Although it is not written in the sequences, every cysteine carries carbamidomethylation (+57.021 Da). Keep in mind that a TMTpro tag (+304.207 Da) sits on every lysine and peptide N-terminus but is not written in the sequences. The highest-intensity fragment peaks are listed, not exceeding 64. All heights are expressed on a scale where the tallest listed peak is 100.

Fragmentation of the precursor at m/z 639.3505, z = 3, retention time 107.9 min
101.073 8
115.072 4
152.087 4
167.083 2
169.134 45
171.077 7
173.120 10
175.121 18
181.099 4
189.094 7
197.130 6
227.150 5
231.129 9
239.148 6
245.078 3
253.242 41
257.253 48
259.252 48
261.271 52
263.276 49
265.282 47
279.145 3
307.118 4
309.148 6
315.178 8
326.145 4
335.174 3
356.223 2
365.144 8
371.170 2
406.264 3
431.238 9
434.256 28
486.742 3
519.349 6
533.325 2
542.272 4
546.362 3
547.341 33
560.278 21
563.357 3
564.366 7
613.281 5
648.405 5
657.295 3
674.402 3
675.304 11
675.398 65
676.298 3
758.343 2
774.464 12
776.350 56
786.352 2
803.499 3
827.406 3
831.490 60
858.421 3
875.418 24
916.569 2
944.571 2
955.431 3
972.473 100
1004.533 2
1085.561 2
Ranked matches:
1) ELQVGIPVTDEAGQR [99%]
Calculated monoisotopic mass: 1915.0335 Da; Precursor mass error: -2.0 ppm; Bonds covered: 12 of 14; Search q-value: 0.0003; Protein's organism: Cricetulus griseus; Observed mass: 1915.030 Da; Residues the ladder does not order: A12-Q14
Peak assignments: 169.13 (internal-PV-CO), 175.12 (y1), 197.13 (internal-PV), 245.08 (internal-DE), 406.26 (a1), 431.24 (y4), 434.26 (b1), 486.74 (y9^2), 519.35 (a2), 542.27 (y5-H2O), 547.34 (b2), 560.28 (y5), 613.28 (internal-PVTDEA), 657.30 (y6-H2O), 675.30 (y6), 675.40 (b3), 758.34 (y7-H2O), 774.46 (b4), 776.35 (y7), 803.50 (a5), 831.49 (b5), 875.42 (y8), 944.57 (b6), 972.47 (y9), 1085.56 (y10)

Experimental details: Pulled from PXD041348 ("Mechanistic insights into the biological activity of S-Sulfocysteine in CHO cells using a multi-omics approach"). The sample derives from Cricetulus griseus. Recorded for this sample: run type: fraction series; strain: CHO-K1 GS; material: cells; extract: tryptic peptides, high pH reversed-phase fraction; fraction: fraction 1. Digestion of the proteins employed trypsin. The measurements were made on timsTOF Pro.